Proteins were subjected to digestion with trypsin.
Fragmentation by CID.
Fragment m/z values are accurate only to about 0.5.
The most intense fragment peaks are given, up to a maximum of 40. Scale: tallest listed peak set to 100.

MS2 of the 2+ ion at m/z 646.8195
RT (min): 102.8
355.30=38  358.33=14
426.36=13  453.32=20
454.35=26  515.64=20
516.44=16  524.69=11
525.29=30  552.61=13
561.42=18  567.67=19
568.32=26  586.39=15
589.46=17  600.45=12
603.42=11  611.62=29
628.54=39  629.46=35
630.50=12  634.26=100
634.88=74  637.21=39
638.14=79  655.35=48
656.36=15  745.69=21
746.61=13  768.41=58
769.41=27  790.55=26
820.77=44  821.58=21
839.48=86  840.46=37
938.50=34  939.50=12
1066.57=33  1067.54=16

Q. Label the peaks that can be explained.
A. 453.32 = y3 +FMR; 568.32 = y4 +D; 655.35 = y5 +S; 768.41 = y6 +L; 839.48 = y7 +A; 938.50 = y8 +V; 1066.57 = y9 +Q; 355.30 = b3 +PEQ; 454.35 = b4 +V; 525.29 = b5 +A; 589.46 = y10-H2O++; 426.36 = a4; 638.14 = precursor-H2O++; 656.36 = y5 M+1; 769.41 = y6 M+1; 939.50 = y8 M+1; 1067.54 = y9 M+1

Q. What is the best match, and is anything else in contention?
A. PEQVALSDFMR
ID confidence: high

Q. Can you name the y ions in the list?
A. y3, y4, y5, y6, y7, y8 and y9.

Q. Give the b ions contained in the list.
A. b3, b4 and b5.